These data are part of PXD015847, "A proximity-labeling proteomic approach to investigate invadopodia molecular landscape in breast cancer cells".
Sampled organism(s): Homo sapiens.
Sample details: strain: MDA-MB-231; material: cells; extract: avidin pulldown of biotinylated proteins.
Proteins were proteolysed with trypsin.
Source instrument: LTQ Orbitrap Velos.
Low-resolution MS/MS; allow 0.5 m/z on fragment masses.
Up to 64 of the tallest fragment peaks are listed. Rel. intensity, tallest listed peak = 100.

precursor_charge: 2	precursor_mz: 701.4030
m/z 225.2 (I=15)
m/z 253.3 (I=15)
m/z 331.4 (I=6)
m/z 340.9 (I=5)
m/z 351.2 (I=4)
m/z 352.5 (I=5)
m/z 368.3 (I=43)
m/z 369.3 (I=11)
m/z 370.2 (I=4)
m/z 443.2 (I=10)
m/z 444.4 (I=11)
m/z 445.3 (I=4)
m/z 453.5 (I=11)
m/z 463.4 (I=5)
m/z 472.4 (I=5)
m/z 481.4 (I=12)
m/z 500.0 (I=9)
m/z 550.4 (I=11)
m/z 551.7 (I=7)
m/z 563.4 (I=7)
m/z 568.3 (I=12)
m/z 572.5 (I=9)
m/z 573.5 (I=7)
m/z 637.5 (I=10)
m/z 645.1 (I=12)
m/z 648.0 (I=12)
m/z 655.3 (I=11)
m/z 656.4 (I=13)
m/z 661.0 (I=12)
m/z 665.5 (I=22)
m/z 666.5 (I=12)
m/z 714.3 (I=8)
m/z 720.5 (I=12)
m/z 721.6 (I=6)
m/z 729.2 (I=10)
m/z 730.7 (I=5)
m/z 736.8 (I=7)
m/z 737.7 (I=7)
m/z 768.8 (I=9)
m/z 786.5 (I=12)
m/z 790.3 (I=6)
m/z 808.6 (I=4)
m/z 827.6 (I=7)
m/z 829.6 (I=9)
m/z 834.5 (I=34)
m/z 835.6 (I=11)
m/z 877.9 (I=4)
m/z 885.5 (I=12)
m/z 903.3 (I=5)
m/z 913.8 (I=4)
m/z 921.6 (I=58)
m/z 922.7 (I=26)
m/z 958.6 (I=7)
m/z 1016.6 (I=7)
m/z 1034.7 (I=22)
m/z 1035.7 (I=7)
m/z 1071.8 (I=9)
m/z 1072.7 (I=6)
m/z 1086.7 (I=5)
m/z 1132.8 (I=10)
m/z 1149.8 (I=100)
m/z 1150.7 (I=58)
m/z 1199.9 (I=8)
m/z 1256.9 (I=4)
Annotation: 331.4 = y3 +LAK, 444.4 = y4 +I, 573.5 = y5 +E, 720.5 = y6 +F, 834.5 = y7 +N, 921.6 = y8 +S, 1034.7 = y9 +L, 1149.8 = y10 +D, 253.3 = b2 +(+26)-IL, 368.3 = b3 +D, 481.4 = b4 +L, 568.3 = b5 +S, 829.6 = b7 +NF, 958.6 = b8 +E, 1071.8 = b9 +I, 1016.6 = y9-H2O, 463.4 = b4-H2O, 550.4 = b5-H2O, 665.5 = b6-NH3, 225.2 = a2, 453.5 = a4, 369.3 = b3 iso1, 445.3 = y4 iso1, 666.5 = b6-NH3 iso1, 721.6 = y6 iso1, 835.6 = y7 iso1, 922.7 = y8 iso1, 1035.7 = y9 iso1, 1072.7 = b9 iso1, 1150.7 = y10 iso1
Candidates, best first:
1. (+26)-ILDLSNFEILAK (weak, 60%)